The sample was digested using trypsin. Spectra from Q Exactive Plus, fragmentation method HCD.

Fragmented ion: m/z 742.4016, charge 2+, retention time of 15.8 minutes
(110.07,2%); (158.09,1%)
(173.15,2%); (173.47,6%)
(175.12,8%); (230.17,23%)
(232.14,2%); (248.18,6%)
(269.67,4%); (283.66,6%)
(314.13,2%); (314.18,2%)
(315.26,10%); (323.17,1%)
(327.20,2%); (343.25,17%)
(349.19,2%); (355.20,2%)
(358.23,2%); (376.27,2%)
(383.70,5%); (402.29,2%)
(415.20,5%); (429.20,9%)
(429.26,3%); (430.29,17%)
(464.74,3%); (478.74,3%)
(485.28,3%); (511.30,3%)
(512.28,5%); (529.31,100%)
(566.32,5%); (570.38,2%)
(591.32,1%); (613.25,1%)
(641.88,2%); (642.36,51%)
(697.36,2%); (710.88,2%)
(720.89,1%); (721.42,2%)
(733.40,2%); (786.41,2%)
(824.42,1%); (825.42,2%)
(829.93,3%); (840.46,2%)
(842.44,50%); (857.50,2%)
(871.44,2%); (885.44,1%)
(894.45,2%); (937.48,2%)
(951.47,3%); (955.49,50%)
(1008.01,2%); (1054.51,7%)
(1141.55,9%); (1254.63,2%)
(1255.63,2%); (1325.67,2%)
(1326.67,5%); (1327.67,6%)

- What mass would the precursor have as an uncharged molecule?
  The neutral mass is 1482.789 Da, from (m/z − 1.00728) × 2.

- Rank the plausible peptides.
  {"(tmt)-ISPDPTDPTGVR": 0.99}

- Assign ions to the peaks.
  y1-NH3+ 158.09; y1+ 175.12; tag ion 230.17; int(DPT) 314.13; y3-NH3+ 314.18; a1+ 315.26; b1+ 343.25; int(PTGV) 355.20; a2+ 402.29; b2+ 430.29; y5-H2O+ 511.30; y5-NH3+ 512.28; y5+ 529.31; b4+ 642.36; prec-H2O++ 733.40; y8-H2O+ 824.42; y8-NH3+ 825.42; b6+ 840.46; y8+ 842.44; b7-H2O+ 937.48; b7+ 955.49; y10+ 1054.51; y11+ 1141.55

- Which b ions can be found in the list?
  b1, b2, b4, b6 and b7.